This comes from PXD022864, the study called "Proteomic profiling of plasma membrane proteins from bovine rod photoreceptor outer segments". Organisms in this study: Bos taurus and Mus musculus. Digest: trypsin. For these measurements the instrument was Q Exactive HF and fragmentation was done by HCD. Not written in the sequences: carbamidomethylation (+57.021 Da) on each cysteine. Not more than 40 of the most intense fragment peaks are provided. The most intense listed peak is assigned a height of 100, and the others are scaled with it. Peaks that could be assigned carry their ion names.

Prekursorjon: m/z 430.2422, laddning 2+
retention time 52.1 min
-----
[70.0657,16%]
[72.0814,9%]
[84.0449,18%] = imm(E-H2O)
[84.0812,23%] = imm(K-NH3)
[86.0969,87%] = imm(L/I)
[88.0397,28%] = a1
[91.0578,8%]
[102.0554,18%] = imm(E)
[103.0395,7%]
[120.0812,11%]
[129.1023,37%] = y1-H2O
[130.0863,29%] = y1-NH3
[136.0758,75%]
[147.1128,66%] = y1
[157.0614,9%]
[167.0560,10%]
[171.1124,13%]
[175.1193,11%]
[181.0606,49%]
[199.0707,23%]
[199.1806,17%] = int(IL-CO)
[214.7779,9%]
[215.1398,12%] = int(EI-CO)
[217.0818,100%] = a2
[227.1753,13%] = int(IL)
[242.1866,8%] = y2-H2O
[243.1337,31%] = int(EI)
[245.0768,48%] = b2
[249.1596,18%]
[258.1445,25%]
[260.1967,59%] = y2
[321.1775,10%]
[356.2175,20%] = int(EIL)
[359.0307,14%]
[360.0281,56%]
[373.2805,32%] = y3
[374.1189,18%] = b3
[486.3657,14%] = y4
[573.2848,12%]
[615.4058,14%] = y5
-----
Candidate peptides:
1. DEEILLK, probability 45%
2. DEEIILK, probability 45%
3. DEELIIK, probability 10%
Measured neutral mass: 858.470 Da